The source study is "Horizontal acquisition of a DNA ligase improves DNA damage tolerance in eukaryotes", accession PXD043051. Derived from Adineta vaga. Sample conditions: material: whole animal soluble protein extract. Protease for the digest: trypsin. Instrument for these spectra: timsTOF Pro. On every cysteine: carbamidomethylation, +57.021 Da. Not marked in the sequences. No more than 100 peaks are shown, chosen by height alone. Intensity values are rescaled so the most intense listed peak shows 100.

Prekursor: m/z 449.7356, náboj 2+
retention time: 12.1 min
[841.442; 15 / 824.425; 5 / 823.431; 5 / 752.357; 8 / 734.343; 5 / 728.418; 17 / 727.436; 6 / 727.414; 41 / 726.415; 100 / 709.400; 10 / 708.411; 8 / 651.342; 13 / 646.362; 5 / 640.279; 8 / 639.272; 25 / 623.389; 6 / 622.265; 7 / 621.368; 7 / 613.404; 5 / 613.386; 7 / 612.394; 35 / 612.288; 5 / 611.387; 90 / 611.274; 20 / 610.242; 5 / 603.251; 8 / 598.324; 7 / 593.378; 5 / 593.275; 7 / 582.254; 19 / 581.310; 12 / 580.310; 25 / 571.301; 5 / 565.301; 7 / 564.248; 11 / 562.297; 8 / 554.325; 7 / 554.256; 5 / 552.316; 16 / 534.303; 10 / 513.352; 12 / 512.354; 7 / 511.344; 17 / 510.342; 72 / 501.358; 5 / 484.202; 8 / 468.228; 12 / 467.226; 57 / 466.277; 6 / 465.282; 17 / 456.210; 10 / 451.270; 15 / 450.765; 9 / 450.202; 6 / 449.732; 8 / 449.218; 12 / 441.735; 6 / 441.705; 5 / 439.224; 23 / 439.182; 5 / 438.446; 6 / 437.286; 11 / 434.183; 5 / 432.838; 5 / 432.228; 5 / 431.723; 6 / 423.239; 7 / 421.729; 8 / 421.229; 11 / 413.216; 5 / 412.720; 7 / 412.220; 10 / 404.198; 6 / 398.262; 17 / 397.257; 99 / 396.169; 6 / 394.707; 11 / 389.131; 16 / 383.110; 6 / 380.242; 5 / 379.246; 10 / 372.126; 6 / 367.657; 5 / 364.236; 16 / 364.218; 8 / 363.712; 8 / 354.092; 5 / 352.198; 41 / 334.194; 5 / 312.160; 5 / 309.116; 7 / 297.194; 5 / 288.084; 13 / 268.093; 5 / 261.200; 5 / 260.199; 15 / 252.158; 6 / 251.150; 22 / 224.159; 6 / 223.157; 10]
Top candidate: GDDTLHIK
Match confidence: almost certain
Modified residues: none; Formula: C38H63N11O14; Share of listed intensity explained: 63%; Bond coverage: 7 of 7; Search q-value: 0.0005; Neutral mass: 897.457 Da; Stretches of unproven order: none
Identified fragments:
- 726.42: y6
- 397.26: y3
- 611.39: y5
- 510.34: y4
- 467.23: internal-DTLH
- 727.41: y6+i
- 352.20: internal-TLH
- 612.39: y5+i
- 639.27: b6
- 251.15: internal-LH
- 465.28: internal-TLHI
- 728.42: y6+2i
- 511.34: y4+i
- 398.26: y3+i
- 389.13: b4
- 364.24: internal-LHI
- 260.20: y2
- 841.44: y7
- 288.08: b3
- 468.23: internal-DTLH+i
- 421.23: y7(2+)
- 223.16: internal-LH-CO
- 412.22: y7-H2O(2+)
- 379.25: y3-H2O
- 640.28: b6+i
- 708.41: y6-H2O
- 363.71: y6(2+)
- 752.36: b7
- 421.73: y7(2+)+i
- 484.20: b5-H2O
- 412.72: y7-H2O(2+)+i
- 593.38: y5-H2O
- 613.40: y5+2i
- 824.43: y7-NH3
- 734.34: b7-H2O
- 261.20: y2+i
- 297.19: y5-H2O(2+)
- 823.43: y7-H2O